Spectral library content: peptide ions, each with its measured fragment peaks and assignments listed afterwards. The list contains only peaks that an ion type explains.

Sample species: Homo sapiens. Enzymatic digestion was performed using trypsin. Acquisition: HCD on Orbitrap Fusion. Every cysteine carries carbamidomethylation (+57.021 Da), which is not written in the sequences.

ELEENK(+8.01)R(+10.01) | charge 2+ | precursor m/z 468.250
185.1275,250[y1] 215.1391,567[a2] 225.1237,96[b2-H2O] 241.0818,45[internal EE-H2O] 243.1334,59[b2] 259.0927,28[internal EE]
273.6592,61[y4-H2O++] 282.6637,19[y4++] 321.2352,107[y2] 338.1804,210[y5-H2O++] 347.1840,78[y5++] 354.1654,32[b3-H2O]
403.7283,101[y6++] 418.2507,36[y3-NH3] 435.2793,283[y3] 459.2443,490[p-H2O++] 546.3105,90[y4-H2O] 547.3018,54[y4-NH3]
564.3226,529[y4] 675.3513,237[y5-H2O] 693.3644,999[y5] 806.4451,76[y6]
Reliability: 99%

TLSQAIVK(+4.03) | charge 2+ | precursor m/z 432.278
133.1269,55[y1-H2O] 134.1107,30[y1-NH3] 151.1378,89[y1] 187.1441,999[a2] 215.1395,102[b2] 250.2066,119[y2]
287.1352,328[internal SQA] 363.2919,58[y3] 400.2184,192[internal LSQA] 434.3315,77[y4] 562.3900,49[y5] 649.4186,578[y6]
762.5092,40[y7]
Reliability: 99%